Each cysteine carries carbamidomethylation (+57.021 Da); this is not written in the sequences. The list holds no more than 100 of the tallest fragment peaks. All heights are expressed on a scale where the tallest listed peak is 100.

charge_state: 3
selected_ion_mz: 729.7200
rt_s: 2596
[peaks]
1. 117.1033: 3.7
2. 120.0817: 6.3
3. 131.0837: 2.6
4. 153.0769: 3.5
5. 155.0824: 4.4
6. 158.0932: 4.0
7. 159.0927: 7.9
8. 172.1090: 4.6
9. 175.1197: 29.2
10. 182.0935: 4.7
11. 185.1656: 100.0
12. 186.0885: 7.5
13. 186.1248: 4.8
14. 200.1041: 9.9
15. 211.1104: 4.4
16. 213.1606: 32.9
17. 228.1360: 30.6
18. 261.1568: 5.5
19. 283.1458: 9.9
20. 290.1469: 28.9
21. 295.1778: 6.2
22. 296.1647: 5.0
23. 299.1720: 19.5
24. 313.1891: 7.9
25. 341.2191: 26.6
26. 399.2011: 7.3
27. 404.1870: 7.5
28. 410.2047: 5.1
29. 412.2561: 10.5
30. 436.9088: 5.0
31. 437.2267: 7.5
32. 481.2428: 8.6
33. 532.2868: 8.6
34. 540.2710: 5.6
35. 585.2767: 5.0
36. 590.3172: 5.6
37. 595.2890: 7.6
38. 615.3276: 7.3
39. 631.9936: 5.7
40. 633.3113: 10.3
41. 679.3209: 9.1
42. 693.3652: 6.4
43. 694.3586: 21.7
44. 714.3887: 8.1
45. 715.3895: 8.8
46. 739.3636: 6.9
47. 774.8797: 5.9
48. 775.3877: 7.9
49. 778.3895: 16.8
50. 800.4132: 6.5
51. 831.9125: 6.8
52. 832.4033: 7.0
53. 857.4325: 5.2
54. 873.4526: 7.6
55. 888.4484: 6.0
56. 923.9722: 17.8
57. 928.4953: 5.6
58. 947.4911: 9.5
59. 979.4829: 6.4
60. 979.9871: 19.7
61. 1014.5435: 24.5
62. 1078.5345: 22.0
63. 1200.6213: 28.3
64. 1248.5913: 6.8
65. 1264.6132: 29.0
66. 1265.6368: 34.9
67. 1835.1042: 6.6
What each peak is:
y1 +R	175.1197
y2 +D	290.1469
y3 +N	404.1870
y4 +K	532.2868
y5 +M(+15.99)	679.3209
y6 +V	778.3895
y9 +SNV	1078.5345
y10 +W	1264.6132
y12 2+ +NV	739.3636
y13 2+ +A	774.8797
y14 2+ +N	831.9125
y15 2+ +L	888.4484
y16 2+ +A	923.9722
b2 +IV	213.1606
b3 +Q	341.2191
b4 +A	412.2561
y1-NH3	158.0932
y6-CH4SO	714.3887
y10-CH4SO	1200.6213
y17-NH3 2+	979.4829
a2	185.1656
int. QA-CO	172.1090
int. NA	186.0885
int. QA	200.1041
int. VQ	228.1360
int. VQA	299.1720
int. QAL	313.1891
int. NANV	399.2011
immonium W	159.0927
y13 2+ 13C	775.3877
Possible sequences:
  IVQALNANVWSNVVM(+15.99)KNDR	near certain
Modified residues: oxidation on M15
Elemental formula: C94H155N29O29S
Share of listed intensity explained: 63%
Backbone bonds with an ion: 14 of 18
Protein's organism: Homo sapiens
Measured neutral mass: 2186.138 Da
Order taken from the database: I1-V2, N8-V9, S11-V13

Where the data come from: The sample was taken from Homo sapiens. Proteolysis: trypsin. The fragments were produced by HCD.